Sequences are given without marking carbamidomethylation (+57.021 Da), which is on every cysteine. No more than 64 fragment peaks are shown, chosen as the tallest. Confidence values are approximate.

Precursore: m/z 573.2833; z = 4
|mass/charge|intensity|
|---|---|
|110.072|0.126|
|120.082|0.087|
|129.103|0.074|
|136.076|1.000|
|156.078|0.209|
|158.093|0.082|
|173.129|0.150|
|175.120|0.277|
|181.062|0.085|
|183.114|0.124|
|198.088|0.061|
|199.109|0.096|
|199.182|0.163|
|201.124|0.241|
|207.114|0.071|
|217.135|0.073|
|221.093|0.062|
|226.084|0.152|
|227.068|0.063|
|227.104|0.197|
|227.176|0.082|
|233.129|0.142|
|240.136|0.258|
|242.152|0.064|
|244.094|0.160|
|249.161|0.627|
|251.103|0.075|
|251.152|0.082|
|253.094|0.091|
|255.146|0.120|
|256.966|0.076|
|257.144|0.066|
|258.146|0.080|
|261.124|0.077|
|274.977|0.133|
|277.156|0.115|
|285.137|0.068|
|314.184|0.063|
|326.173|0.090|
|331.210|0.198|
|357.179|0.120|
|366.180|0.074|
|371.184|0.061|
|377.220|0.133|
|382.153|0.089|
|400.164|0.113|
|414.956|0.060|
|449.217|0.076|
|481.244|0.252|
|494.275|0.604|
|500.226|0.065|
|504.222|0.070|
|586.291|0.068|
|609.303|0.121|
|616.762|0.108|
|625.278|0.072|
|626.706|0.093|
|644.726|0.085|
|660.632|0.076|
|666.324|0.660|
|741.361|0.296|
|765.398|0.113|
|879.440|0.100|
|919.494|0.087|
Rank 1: YLQDLHFDHNQNVGDYGVR
Match probability: 0.90
Mods: none
Elemental formula: C101H144N30O32
Cleavages seen: 8 of 18
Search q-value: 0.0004
Protein: Uncharacterized protein (MGAL_10B085609, A0A8B6GPG7)
Location: 231-249
Protein's organism: Mytilus galloprovincialis
Residues the ladder does not order: Y1-L2, Q3-Q11, G17-V18
Fragment matches:
ion	m/z
Imm-H	110.072
Imm-F	120.082
Imm-Y	136.076
y1-NH3	158.093
y1	175.120
int YG	221.093
int LQ	242.152
int QD	244.094
a2	249.161
int LH	251.152
int DH	253.094
b2	277.156
int HF	285.137
y3-NH3	314.184
y3	331.210
int LQD	357.179
int DLH	366.180
a3	377.220
int HFD	400.164
y4	494.275
y5	609.303
y6	666.324
y7	765.398
y8	879.440

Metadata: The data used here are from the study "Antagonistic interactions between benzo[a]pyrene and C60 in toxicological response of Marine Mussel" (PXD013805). The sample originates from Mytilus galloprovincialis. Experimental condition: material: digestive gland. Cleavage enzyme: trypsin. Instrument | LTQ Orbitrap Velos.